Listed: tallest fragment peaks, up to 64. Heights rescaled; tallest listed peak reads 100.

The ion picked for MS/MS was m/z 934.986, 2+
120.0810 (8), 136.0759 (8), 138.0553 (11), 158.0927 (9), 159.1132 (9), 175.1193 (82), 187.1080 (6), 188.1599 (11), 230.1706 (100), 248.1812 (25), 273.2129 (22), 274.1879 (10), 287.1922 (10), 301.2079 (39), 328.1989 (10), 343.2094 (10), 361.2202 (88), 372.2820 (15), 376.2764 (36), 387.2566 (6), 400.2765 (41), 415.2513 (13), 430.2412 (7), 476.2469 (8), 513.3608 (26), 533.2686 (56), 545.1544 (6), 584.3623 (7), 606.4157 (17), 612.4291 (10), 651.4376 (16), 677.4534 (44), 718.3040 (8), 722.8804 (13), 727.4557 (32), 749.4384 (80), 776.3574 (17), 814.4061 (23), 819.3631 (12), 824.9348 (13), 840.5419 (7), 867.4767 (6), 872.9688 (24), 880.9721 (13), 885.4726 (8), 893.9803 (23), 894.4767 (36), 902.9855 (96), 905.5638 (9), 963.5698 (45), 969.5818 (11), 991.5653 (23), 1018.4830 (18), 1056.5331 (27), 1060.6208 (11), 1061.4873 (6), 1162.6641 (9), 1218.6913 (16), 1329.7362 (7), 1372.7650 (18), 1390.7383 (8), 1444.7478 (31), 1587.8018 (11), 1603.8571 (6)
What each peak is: 175.1193 is y1, 274.1879 is y2, 361.2202 is y3, 476.2469 is y4, 301.2079 is b1, 400.2765 is b2, 513.3608 is b3, 612.4291 is b4, 749.4384 is b5, 991.5653 is b7, 158.0927 is y1-NH3, 343.2094 is y3-H2O, 273.2129 is a1, 372.2820 is a2, 963.5698 is a7, 230.1706 is tag ion
Top candidate: [TMT6plex]-AVLVDLEP[Oxidation]GTMDSVR and a sodium ion in place of a proton (+21.982 Da), position not fixed by the fragments (0.75); or [TMT6plex]-AVLVDLEPGTM[Oxidation]DSVR, carrying a sodium ion in place of a proton (+21.982 Da) at an undetermined site (0.15)
The doubt is over which residue is modified.
Measured neutral mass: 1867.957 Da

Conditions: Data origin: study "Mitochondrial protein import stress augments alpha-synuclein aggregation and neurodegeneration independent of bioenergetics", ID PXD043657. Sampled organism(s): Mus musculus. Experimental condition: material: spinal cord, Triton X-100 insoluble fraction; extract: 0.5% Triton X-100 insoluble fraction. Digestion protease: trypsin. The data come from Orbitrap Fusion Lumos.